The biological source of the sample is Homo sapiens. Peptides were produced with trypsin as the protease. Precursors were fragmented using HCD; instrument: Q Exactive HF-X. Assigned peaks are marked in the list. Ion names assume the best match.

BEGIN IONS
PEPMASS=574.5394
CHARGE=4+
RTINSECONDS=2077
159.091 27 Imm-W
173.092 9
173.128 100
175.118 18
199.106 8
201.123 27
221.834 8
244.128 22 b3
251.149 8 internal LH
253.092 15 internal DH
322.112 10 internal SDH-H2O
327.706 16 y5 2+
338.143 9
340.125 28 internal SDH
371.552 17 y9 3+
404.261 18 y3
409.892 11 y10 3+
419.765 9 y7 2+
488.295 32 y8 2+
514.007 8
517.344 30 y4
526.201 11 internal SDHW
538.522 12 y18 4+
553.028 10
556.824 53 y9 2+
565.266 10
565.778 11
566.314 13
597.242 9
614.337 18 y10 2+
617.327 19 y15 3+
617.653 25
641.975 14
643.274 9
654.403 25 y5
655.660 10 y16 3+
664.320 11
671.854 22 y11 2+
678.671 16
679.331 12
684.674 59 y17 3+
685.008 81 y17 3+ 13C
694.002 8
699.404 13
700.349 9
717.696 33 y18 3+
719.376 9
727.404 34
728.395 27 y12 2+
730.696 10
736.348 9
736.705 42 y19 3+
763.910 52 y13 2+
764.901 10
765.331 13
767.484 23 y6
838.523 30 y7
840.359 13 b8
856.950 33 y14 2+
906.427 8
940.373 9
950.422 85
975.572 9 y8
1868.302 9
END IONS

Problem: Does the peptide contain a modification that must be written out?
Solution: No modification to report.

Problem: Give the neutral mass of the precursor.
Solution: The calculation (m/z − 1.00728) × 4 returns 2294.128 Da.

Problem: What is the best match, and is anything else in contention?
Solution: SGVSDHWALDDHHALHLTRK - 99%